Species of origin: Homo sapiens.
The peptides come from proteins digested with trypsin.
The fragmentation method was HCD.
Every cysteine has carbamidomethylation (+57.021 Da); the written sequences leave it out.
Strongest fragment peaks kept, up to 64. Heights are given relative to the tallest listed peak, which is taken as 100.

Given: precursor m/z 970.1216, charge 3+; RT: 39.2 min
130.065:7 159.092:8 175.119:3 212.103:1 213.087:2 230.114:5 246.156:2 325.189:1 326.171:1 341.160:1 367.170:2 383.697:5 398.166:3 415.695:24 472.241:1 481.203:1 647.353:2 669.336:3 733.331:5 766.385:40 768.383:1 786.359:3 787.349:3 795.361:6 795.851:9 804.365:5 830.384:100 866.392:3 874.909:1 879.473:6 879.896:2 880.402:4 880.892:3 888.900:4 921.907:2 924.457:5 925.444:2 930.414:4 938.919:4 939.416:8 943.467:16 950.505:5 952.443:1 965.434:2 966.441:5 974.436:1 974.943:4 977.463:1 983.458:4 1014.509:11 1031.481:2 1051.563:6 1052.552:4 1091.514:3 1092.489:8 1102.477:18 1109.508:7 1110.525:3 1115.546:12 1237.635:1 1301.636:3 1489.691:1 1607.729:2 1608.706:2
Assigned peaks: 159.09 (imm(W)) | 175.12 (y_1) | 212.10 (b_2-H2O) | 213.09 (b_2-NH3) | 230.11 (b_2) | 246.16 (y_2) | 325.19 (b_3-H2O) | 326.17 (b_3-NH3) | 367.17 (y_6++) | 383.70 (y_7-CH4SO++) | 398.17 (internal PDAN) | 415.70 (y_7++) | 472.24 (y_8++) | 669.34 (y_6-CH4SO) | 733.33 (y_6) | 766.39 (y_7-CH4SO) | 795.36 (b_15-H2O++) | 795.85 (b_15-NH3++) | 804.37 (b_15++) | 830.38 (y_7) | 879.47 (y_8-CH4SO) | 888.90 (b_16-NH3++) | 938.92 (b_17-H2O++) | 939.42 (b_17-NH3++) | 943.47 (y_8) | 950.51 (y_9-CH4SO) | 974.44 (b_18-H2O++) | 974.94 (b_18-NH3++) | 977.46 (b_9-NH3) | 1014.51 (y_9) | 1031.48 (b_19-NH3++) | 1092.49 (b_10-NH3) | 1109.51 (b_10) | 1115.55 (y_10) | 1237.64 (y_11-CH4SO) | 1301.64 (y_11) | 1607.73 (b_15)
Match: QTLSSGEKYDPDANTWTALPPM[Oxidation]NEAR, probable
Modified residues: oxidation on M22; Chemical formula: C124H190N34O45S; Calculated mass: 2907.3345 Da; Precursor mass error: +2.9 ppm; Bond coverage: 10 of 25; Organism: Homo sapiens